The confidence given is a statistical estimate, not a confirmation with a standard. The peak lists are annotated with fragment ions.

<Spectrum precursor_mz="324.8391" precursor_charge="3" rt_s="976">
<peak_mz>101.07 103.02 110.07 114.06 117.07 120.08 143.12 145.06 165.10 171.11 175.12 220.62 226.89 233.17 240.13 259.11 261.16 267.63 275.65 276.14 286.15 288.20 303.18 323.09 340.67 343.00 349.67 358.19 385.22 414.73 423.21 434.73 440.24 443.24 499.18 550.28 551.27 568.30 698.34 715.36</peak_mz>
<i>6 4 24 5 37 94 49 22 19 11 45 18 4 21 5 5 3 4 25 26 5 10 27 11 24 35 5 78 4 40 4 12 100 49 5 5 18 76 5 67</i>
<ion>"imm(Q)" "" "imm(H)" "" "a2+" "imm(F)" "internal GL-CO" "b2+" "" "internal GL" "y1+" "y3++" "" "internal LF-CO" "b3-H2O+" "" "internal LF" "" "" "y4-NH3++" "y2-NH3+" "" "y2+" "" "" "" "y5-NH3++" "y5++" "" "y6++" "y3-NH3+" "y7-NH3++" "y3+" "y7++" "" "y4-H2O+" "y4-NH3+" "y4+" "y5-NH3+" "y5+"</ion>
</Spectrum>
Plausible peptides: {"SGLFQHQR": "confident, 99%"}
Chemical formula: C42H65N15O12
Theoretical neutral mass: 971.4937 Da
Precursor mass error: +1.8 ppm
Share of listed intensity explained: 85%
Order not fixed by the main ion series: none

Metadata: organism=Homo sapiens. Sample details: strain: U2OS; material: cells; method: Q Exactive HF. Digestion of the proteins employed trypsin. Fragmentation technique: HCD.